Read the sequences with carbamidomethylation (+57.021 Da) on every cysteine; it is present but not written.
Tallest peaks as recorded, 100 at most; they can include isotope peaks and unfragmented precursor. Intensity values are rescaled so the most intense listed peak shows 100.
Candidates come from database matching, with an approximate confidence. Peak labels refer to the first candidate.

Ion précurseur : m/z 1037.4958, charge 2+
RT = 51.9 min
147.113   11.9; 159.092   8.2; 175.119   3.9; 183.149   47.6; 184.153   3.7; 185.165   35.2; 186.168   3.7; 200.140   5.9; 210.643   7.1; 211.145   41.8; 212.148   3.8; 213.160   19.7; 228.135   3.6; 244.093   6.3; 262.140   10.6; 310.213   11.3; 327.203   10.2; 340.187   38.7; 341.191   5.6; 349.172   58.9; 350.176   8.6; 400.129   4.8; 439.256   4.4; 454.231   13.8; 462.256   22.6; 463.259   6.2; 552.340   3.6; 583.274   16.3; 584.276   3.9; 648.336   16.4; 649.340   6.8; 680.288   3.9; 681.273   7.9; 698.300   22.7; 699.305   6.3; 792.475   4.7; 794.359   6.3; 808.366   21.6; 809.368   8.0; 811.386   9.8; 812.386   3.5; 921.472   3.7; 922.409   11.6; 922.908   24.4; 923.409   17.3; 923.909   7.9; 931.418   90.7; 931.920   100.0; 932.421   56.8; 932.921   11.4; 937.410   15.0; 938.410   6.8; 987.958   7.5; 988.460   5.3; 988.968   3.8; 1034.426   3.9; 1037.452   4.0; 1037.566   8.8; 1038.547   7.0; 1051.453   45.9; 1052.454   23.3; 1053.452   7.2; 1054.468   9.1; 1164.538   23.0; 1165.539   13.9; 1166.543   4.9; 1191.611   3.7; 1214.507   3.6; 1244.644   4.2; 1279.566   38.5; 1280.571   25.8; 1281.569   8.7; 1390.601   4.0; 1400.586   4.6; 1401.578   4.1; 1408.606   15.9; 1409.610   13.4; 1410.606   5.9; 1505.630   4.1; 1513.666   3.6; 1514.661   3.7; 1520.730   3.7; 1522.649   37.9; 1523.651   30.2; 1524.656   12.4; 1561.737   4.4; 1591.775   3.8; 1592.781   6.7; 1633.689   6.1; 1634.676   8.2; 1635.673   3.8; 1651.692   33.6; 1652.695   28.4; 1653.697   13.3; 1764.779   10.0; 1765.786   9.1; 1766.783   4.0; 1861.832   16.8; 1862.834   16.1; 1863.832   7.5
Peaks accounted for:
147.113: y1 +K
262.140: y2 +D
349.172: y3 +S
462.256: y4 +I
648.336: y5 +W
808.366: y6 +C
937.410: y7 +E
1051.453: y8 +N
1164.538: y9 +I
1279.566: y10 +D
1408.606: y11 +E
1522.649: y12 +N
1651.692: y13 +E
1764.779: y14 +L
1861.832: y15 +P
931.418: y15++
987.958: y16++ +L
213.160: b2 +VL
310.213: b3 +P
552.340: b5 +LE
1034.426: y8-NH3
1390.601: y11-H2O
1505.630: y12-NH3
1633.689: y13-H2O
1634.676: y13-NH3
922.409: y15-H2O++
922.908: y15-NH3++
185.165: a2
183.149: int. LP-CO
200.140: int. IN-CO
211.145: int. LP
228.135: int. IN
244.093: int. EN
340.187: int. PLE
454.231: int. PLEN
583.274: int. PLENE
698.300: int. PLENED
159.092: imm. W
184.153: int. LP-CO iso1
186.168: a2 iso1
212.148: int. LP iso1
341.191: int. PLE iso1
350.176: y3 iso1
463.259: y4 iso1
584.276: int. PLENE iso1
649.340: y5 iso1
699.305: int. PLENED iso1
809.368: y6 iso1
923.409: y15-NH3++ iso1
923.909: y15-NH3++ iso2
931.920: y15++ iso1
932.421: y15++ iso2
932.921: y15++ iso3
938.410: y7 iso1
988.460: y16++ iso1
988.968: y16++ iso2
1052.454: y8 iso1
1053.452: y8 iso2
1165.539: y9 iso1
1166.543: y9 iso2
1280.571: y10 iso1
1281.569: y10 iso2
1409.610: y11 iso1
1410.606: y11 iso2
1523.651: y12 iso1
1524.656: y12 iso2
1635.673: y13-NH3 iso1
1652.695: y13 iso1
1653.697: y13 iso2
1765.786: y14 iso1
1766.783: y14 iso2
1862.834: y15 iso1
1863.832: y15 iso2
Best hit: VLPLENEDINECWISDK (confidence 99%)
Precursor error: +2.2 ppm | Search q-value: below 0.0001 | Protein match: NADH-quinone oxidoreductase (nuoG, Q0KCS4) | Position in protein: 244-260 | Protein's organism: Cupriavidus necator

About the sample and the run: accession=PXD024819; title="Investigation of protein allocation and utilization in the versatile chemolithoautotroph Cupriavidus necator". Sample source (organism): Cupriavidus necator H16. Sample conditions: strain: H16 (DSM 428); genome: GCA_000009285.2; material: whole cells; setting: chemostat steady state; medium: minimal medium, ammonium limitation (fructose carbon source); dilution rate: 0.25 per hour. The sample was digested using trypsin. The instrument in this experiment was Q Exactive HF; ions were fragmented by HCD.